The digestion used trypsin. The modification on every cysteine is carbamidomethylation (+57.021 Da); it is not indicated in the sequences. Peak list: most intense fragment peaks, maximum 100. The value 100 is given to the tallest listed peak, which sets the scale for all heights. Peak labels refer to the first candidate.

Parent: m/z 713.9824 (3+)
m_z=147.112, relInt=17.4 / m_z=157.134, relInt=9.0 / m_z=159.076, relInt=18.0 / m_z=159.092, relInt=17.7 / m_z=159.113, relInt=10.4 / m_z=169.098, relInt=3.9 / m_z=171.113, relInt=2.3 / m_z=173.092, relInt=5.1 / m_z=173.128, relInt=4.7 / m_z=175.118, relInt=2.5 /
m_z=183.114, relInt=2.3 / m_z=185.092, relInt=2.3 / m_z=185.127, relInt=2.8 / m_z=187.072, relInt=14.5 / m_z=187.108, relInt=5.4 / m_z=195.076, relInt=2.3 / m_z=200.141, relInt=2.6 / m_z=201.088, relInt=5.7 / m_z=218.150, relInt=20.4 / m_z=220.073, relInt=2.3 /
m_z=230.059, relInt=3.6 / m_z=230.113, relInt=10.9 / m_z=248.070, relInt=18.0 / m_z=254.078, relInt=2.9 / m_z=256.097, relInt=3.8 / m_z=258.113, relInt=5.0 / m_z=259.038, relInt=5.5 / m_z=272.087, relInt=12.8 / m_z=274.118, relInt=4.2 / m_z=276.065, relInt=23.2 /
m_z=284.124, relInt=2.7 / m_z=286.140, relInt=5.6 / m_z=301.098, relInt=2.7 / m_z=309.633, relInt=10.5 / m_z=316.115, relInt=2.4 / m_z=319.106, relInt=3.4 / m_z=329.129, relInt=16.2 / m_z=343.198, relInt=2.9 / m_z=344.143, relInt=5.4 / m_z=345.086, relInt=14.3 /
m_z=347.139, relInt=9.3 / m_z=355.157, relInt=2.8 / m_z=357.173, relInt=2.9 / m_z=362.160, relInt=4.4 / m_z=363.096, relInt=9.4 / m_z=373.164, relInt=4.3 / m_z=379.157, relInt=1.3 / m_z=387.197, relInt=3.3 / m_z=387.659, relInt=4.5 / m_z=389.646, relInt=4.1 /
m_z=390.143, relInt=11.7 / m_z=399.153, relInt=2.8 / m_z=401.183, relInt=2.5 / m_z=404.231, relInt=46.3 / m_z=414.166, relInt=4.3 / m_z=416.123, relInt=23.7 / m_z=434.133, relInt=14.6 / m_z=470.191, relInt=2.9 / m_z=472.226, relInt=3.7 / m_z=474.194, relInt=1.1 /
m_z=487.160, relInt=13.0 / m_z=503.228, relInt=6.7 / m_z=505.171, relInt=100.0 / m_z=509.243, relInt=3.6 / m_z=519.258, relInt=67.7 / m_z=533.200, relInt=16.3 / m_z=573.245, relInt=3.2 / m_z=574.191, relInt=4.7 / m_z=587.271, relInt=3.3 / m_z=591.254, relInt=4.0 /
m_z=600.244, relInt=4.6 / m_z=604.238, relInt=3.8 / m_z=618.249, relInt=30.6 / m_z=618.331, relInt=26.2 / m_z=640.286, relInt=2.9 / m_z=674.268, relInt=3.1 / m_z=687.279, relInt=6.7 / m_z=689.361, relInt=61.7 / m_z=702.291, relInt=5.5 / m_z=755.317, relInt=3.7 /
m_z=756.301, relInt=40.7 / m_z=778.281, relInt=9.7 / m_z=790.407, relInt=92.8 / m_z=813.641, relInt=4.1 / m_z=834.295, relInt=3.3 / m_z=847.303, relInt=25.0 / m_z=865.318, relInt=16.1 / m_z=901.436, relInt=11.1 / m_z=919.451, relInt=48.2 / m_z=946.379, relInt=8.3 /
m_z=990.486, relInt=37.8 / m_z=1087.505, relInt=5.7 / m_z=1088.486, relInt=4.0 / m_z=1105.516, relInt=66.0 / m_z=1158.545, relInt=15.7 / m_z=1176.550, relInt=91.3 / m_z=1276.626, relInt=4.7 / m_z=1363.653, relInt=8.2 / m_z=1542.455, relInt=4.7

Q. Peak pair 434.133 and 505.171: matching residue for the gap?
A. The spacing comes out at 71.038. That corresponds to alanine (A), residue mass 71.037.

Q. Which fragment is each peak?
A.
* 147.112 = y1
* 218.150 = y2
* 404.231 = y3
* 519.258 = y4
* 689.361 = y6
* 790.407 = y7
* 919.451 = y8
* 990.486 = y9
* 1105.516 = y10
* 1176.550 = y11
* 276.065 = b2
* 363.096 = b3
* 434.133 = b4
* 505.171 = b5
* 618.249 = b6
* 778.281 = b7
* 865.318 = b8
* 200.141 = y2-18
* 901.436 = y8-18
* 1087.505 = y10-18
* 1088.486 = y10-17
* 1158.545 = y11-18
* 345.086 = b3-18
* 416.123 = b4-18
* 487.160 = b5-18
* 600.244 = b6-18
* 847.303 = b8-18
* 946.379 = b9-18
* 248.070 = a2
* 157.134 = int(AI-28)
* 159.076 = int(SA)
* 159.113 = int(SV-28)
* 169.098 = int(SV-18)
* 171.113 = int(VA)
* 173.092 = int(TA)
* 185.127 = int(AI)
* 187.072 = int(AD)
* 187.108 = int(SV)
* 201.088 = int(AE)
* 230.113 = int(SAA)
* 286.140 = int(VAD)
* 301.098 = int(CSA-18)
* 316.115 = int(DAE)
* 319.106 = int(CSA)
* 329.129 = int(CSV-18)
* 343.198 = int(SAAI)
* 347.139 = int(CSV)
* 390.143 = int(CSAA)
* 401.183 = int(VN[Deamidated]W)
* 159.092 = imm. W

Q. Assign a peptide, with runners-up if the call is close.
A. DCSAAICSVADAETAVN[Deamidated]WAK (very strong)